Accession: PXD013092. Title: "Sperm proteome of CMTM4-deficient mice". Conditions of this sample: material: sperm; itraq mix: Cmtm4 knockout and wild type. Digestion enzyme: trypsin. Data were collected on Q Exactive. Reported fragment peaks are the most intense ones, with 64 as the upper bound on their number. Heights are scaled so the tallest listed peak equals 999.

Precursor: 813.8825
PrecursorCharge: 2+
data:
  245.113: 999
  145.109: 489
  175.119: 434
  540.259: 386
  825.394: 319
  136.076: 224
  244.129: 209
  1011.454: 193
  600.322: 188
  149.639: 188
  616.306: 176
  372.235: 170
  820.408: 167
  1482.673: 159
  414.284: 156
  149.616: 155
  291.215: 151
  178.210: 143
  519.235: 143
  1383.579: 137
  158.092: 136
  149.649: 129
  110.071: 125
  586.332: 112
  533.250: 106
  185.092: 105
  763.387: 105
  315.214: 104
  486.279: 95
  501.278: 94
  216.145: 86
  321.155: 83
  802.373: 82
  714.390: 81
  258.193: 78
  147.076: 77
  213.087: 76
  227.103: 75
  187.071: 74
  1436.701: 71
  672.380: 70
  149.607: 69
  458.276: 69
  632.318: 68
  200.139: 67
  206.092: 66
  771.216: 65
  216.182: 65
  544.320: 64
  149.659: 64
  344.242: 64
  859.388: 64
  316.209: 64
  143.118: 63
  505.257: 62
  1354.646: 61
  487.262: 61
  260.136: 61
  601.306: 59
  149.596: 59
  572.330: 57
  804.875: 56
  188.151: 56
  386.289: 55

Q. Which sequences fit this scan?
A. [+144.1021]-VGAEDADGIDMAYR (prob. 0.99)

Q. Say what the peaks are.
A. 175.119 -> y1 | 540.259 -> y4 | 825.394 -> y7 | 1011.454 -> y9 | 1383.579 -> y13 | 372.235 -> b3 | 501.278 -> b4 | 616.306 -> b5 | 802.373 -> b7 | 859.388 -> b8 | 158.092 -> y1-17 | 321.155 -> y2-17 | 216.182 -> a1 | 344.242 -> a3 | 804.875 -> precursor-18^2 | 136.076 -> Imm-Y | 145.109 -> whole tag